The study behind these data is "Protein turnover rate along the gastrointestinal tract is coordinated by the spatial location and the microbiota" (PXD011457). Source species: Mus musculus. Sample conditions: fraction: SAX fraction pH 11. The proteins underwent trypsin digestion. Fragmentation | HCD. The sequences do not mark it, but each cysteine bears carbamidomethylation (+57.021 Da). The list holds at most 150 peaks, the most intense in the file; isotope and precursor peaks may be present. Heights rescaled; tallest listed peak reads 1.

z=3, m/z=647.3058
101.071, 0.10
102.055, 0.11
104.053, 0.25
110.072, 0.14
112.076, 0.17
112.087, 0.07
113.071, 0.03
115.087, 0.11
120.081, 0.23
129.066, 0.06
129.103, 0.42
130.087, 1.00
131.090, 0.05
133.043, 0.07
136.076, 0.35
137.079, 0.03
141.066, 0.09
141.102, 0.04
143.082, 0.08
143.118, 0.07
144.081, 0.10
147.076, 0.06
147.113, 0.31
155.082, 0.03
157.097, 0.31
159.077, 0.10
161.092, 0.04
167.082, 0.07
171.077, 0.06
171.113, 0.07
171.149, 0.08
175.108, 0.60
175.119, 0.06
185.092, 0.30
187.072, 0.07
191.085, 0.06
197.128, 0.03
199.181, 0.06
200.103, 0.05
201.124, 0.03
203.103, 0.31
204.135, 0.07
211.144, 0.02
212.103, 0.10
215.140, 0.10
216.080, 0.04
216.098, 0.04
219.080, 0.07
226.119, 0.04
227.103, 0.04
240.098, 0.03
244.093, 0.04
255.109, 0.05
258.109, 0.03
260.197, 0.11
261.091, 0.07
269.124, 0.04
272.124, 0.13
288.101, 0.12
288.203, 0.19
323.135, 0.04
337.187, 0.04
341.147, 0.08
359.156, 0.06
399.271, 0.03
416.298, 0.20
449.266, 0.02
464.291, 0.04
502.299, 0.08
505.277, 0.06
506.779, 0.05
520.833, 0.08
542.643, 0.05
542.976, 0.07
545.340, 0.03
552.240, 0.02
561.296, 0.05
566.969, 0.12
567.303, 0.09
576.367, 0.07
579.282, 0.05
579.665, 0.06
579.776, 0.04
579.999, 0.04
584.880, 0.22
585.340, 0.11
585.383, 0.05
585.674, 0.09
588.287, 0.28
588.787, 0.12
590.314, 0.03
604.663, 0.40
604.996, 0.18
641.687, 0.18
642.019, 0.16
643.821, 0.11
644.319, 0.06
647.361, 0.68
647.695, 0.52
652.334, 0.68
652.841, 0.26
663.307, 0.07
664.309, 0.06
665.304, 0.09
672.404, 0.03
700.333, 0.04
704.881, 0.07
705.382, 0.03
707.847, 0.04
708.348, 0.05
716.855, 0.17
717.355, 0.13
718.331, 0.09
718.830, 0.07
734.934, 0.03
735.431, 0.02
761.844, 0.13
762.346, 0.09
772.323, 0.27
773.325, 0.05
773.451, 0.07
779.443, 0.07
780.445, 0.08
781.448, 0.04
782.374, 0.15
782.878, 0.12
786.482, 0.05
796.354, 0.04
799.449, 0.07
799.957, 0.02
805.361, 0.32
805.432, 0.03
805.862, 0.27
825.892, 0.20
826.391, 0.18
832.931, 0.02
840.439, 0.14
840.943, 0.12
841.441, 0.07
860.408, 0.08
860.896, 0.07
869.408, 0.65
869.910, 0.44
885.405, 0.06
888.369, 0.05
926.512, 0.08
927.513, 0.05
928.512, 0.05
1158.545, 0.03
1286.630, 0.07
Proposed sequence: TTSSMEPNEMMREIRK (strong, 90%)
PTMs: none
Chemical formula: C77H134N24O28S3
Calculated mass: 1938.8962 Da
Precursor error: -0.3 ppm
Share of listed intensity explained: 40%
Bond coverage: 8 of 15
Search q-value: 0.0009
Source protein: Serine/threonine-protein kinase MARK2 (Mark2, Q05512)
Protein's organism: Mus musculus
Neutral mass: 1938.896 Da
Order taken from the database: P7-R12, I14-R15
Fragment matches:
102.055,imm E
104.053,imm M
112.087,imm R-NH3
129.103,y(1)-H2O
130.087,y(1)-NH3
131.090,y(1)-NH3+i
147.113,y(1)
175.108,a(2)
185.092,b(2)-H2O
203.103,b(2)
272.124,b(3)-H2O
323.135,internal-EPN-H2O
341.147,internal-EPN
359.156,b(4)-H2O
399.271,y(3)-NH3
416.298,y(3)
545.340,y(4)
643.821,y(10)-NH3^2
644.319,y(10)-NH3^2+i
652.334,y(10)^2
652.841,y(10)^2+i
707.847,y(11)-H2O^2
708.348,y(11)-NH3^2
716.855,y(11)^2
717.355,y(11)^2+i
782.374,y(12)^2
782.878,y(12)^2+i
825.892,y(13)^2
826.391,y(13)^2+i
860.408,y(14)-H2O^2
860.896,y(14)-NH3^2
869.408,y(14)^2
869.910,y(14)^2+i
1286.630,y(10)-NH3